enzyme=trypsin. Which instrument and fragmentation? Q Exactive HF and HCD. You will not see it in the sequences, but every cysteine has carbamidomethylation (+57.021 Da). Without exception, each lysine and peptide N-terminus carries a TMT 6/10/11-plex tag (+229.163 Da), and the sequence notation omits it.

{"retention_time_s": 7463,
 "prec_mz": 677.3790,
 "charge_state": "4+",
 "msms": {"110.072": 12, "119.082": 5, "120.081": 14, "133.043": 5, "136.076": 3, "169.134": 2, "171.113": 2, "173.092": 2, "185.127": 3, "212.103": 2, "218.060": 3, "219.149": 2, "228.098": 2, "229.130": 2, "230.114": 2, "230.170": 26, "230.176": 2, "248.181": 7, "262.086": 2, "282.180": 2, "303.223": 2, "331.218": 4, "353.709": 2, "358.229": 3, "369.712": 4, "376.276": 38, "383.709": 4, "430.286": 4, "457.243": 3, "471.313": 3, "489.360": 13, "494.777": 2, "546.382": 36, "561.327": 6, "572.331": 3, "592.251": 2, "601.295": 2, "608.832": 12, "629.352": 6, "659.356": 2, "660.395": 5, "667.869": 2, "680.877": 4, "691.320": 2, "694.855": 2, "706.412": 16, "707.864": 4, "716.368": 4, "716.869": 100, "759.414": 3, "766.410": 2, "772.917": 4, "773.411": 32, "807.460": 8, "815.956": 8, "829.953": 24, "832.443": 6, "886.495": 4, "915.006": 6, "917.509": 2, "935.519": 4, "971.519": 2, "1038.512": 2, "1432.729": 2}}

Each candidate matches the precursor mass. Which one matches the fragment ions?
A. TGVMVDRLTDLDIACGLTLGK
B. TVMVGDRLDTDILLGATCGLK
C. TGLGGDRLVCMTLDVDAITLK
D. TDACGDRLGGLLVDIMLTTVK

TVMVGDRLDTDILLGATCGLK, choice B.

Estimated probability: 0.99
Fragment annotation:
- 716.87: b11++
- 376.28: y1
- 546.38: y3
- 773.41: b12++
- 230.17: cleaved tag
- 829.95: b13++
- 706.41: y4
- 489.36: y2
- 608.83: b9++
- 807.46: y5
- 561.33: b3
- 915.01: b15++
- 832.44: b6
- 133.04: imm. C(cam)
- 660.40: b4
- 886.50: b14++
- 331.22: b1
- 707.86: b11-H2O++
- 430.29: b2
- 935.52: y7
- 218.06: internal CG
- 171.11: internal LG
- 494.78: b7++
- 917.51: y7-H2O
- 971.52: b7-NH3
- 230.11: internal GAT
- 1432.73: b11
- 212.10: internal GAT-H2O
- 173.09: internal AT
- 353.71: y4++
- 303.22: a1
- 262.09: internal TC
- 659.36: b10++